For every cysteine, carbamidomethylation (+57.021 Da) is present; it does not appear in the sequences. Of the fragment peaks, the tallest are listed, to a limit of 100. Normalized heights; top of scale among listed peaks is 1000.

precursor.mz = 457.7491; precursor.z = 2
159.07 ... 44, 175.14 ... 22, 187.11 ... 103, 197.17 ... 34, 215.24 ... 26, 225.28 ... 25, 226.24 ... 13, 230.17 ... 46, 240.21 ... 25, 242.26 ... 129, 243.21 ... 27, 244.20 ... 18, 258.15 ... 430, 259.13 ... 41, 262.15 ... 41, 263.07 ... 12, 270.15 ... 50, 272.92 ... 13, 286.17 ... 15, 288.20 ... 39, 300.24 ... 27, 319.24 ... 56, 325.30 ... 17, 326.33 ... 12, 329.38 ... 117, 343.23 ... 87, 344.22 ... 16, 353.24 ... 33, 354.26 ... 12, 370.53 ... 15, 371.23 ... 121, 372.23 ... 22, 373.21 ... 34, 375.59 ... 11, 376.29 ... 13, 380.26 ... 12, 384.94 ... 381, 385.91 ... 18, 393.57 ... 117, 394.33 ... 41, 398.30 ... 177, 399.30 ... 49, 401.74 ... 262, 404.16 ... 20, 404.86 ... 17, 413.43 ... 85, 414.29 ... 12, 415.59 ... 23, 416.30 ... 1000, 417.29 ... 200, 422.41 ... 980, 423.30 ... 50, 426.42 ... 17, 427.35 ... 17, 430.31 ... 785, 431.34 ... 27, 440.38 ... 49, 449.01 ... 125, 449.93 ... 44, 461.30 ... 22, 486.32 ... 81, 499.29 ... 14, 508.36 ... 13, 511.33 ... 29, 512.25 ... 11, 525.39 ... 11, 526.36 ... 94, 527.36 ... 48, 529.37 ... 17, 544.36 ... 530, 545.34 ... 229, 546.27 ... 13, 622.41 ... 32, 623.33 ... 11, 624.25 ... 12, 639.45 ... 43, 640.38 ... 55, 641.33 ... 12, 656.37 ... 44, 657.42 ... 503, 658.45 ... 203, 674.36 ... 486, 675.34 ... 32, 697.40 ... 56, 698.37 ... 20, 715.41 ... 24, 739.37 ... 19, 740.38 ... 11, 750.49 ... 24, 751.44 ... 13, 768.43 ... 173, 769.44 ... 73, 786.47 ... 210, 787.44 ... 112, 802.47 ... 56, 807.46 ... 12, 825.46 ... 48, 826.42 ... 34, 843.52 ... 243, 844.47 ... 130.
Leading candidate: AGEIKPGDK (confidence 0.99)
Molecular formula: C39H67N11O14 | Calculated monoisotopic mass: 913.4869 Da | Precursor mass error: -3.5 ppm | Backbone bonds with an ion: 8 of 8
Fragment annotation:
a3 230.17
b3-H2O 240.21
b3 258.15
y2 262.15
y3 319.24
y6^2 329.38
a4 343.23
b4-H2O 353.24
b4 371.23
b4 iso1 372.23
b8^2 or y7-H2O^2 384.94
y4-H2O 398.30
y8-H2O^2 413.43
y4 416.30
y4 iso1 417.29
y8^2 422.41
precursor-H2O^2 449.01
y5-H2O 526.36
y5 544.36
y5 iso1 545.34
y6-H2O 639.45
y6-NH3 640.38
y6-NH3 iso1 641.33
y6 657.42
y6 iso1 658.45
b8-H2O 750.49
b8 768.43
y7 786.47
y7 iso1 787.44
y8-H2O 825.46
y8 843.52
y8 iso1 844.47

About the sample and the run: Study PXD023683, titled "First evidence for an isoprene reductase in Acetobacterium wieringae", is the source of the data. Experimental condition: organism: enrichment culture (Acetobacterium wieringae and Comamonas sp.); material: cells; medium: H2/bicarbonate minimal medium; treatment: isoprene; time: 10 days. Protease for the digest: trypsin. The instrument in this experiment was Orbitrap Fusion Lumos; ions were fragmented by HCD. Fragment tolerance: 0.5 m/z.